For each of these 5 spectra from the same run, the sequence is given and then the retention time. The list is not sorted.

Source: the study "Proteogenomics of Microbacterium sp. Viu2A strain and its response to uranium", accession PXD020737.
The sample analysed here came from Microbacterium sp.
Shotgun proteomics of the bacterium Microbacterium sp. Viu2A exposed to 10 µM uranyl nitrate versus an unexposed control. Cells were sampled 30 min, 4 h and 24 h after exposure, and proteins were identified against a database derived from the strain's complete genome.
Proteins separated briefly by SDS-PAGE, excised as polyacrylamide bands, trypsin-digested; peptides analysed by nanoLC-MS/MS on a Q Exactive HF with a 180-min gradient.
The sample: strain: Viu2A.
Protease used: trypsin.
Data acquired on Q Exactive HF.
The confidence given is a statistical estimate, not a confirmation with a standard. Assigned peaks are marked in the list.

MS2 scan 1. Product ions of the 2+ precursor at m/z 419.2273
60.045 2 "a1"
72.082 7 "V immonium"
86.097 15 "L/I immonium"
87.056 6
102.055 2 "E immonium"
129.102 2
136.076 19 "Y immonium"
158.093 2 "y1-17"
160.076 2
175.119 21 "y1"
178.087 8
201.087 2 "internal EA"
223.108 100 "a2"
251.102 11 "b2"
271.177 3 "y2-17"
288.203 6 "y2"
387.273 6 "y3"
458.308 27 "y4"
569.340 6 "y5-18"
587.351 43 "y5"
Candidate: SYEAVIR [0.99]
Eluted at 35.2 min

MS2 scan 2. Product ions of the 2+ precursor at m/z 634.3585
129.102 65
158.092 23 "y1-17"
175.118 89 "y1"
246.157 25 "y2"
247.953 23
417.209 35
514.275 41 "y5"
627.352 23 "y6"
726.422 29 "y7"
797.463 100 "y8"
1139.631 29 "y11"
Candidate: KNDLAVLGPNAR [0.99]
Eluted at 39.9 min

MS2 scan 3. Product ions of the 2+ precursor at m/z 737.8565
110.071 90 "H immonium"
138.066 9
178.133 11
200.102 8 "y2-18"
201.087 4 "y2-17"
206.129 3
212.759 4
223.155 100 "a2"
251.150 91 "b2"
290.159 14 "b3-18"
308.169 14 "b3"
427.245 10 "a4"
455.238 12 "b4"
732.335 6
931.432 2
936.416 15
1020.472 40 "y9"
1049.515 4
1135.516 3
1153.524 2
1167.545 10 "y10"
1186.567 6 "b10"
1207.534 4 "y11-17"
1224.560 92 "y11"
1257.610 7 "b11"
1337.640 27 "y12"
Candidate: HLGFPFRSEDAQA [0.99]
Eluted at 64.8 min

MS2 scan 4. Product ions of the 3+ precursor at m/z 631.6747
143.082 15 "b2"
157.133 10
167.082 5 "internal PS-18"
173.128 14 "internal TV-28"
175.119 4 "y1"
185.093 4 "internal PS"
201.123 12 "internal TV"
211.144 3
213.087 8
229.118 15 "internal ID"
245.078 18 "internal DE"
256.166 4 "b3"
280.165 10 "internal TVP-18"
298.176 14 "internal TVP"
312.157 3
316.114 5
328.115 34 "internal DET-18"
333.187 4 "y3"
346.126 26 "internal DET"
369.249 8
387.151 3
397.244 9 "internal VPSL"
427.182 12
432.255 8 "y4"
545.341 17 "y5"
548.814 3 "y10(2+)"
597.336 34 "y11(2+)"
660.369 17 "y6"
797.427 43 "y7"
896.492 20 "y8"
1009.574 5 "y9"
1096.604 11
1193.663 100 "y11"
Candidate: AAIDETVPSLVHDLVASR [0.99]
Eluted at 107.3 min

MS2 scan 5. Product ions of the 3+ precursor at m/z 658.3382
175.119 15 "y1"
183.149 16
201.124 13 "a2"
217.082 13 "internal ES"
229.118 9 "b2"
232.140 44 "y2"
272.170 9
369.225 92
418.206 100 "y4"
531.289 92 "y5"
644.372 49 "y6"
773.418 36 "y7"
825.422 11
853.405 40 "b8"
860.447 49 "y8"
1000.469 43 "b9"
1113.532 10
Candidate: VEESHTGLFLSEILGEGR [0.99]
Eluted at 103.8 min